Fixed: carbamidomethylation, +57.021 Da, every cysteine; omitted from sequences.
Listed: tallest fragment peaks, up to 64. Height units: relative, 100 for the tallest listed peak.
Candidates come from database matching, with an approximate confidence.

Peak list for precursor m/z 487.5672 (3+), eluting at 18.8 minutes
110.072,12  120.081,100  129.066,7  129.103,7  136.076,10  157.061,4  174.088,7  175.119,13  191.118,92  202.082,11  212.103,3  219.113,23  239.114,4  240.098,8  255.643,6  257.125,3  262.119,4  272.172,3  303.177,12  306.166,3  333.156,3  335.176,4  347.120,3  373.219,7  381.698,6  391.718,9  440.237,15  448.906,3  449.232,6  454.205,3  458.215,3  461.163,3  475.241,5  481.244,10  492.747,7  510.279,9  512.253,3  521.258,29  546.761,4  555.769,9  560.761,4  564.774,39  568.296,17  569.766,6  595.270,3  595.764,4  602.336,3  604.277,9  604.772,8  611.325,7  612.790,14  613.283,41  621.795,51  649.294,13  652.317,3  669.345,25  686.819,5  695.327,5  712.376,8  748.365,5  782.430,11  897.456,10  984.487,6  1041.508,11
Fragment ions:
* 110.072 = imm H
* 120.081 = imm F
* 174.088 = internal NS-CO
* 175.119 = y1
* 191.118 = a2
* 202.082 = internal NS
* 219.113 = b2
* 262.119 = internal FN
* 303.177 = y2
* 333.156 = b3
* 335.176 = y5 2+
* 347.120 = internal SGSD
* 391.718 = y6 2+
* 440.237 = y3
* 449.232 = y7 2+
* 492.747 = y8 2+
* 512.253 = y9-H2O 2+
* 521.258 = y9 2+
* 555.769 = y10-H2O 2+
* 564.774 = y10 2+
* 568.296 = y4
* 612.790 = y11-H2O 2+
* 613.283 = y11-NH3 2+
* 621.795 = y11 2+
* 652.317 = y5-NH3
* 669.345 = y5
* 686.819 = y12-NH3 2+
* 695.327 = y12 2+
* 782.430 = y6
* 897.456 = y7
* 984.487 = y8
* 1041.508 = y9
Rank 1: AFNSGSDLTQHQR
ID confidence: very high, 99%
Next best: -
Elemental formula: C60H93N21O22 | Bonds covered: 12 of 12 | Protein match: Zinc finger protein 345 (ZNF345, Q14585) | Protein positions: 294-306 | Order not shown by the fragments: none

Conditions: The sample comes from Homo sapiens. The sample: strain: U2OS; material: cells; method: Q Exactive HF; fraction: F3. Protein digestion was performed with trypsin. Tandem mass spectra were obtained by HCD.